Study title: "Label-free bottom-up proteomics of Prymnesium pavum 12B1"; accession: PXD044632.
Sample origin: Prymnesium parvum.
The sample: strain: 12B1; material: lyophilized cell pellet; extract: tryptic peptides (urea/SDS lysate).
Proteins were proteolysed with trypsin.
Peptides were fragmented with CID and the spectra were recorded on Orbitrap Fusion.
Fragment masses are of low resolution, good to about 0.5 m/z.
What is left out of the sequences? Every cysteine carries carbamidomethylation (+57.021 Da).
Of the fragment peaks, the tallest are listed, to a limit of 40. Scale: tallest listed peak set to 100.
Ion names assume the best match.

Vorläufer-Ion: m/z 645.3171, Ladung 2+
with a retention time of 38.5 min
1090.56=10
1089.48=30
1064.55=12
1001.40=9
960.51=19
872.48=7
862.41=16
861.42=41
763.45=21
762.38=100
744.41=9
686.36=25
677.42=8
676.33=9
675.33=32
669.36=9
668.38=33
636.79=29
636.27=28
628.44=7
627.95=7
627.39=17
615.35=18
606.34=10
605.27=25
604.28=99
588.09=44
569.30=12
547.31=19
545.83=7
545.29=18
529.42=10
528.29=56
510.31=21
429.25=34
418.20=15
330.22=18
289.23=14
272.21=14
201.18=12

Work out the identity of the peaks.
289.23 -> y3, 418.20 -> y4, 547.31 -> y5, 604.28 -> y6, 675.33 -> y7, 762.38 -> y8, 861.42 -> y9, 960.51 -> y10, 1089.48 -> y11, 545.29 -> y11++, 201.18 -> b2, 330.22 -> b3, 429.25 -> b4, 528.29 -> b5, 615.35 -> b6, 686.36 -> b7, 872.48 -> b9, 1001.40 -> b10, 272.21 -> y3-NH3, 744.41 -> y8-H2O, 510.31 -> b5-H2O, 668.38 -> b7-H2O, 636.27 -> precursor-H2O++, 529.42 -> b5 13C, 605.27 -> y6 13C, 669.36 -> b7-H2O 13C, 676.33 -> y7 13C, 763.45 -> y8 13C, 862.41 -> y9 13C, 1090.56 -> y11 13C

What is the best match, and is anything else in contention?
TVEVVSAGEEGGR
Probability correct: 99%
Also possible: -

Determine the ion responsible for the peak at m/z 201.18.
m/z 201.18 is b2: the first 2 residues (TV), charge 1+.

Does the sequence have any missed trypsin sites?
The peptide contains none.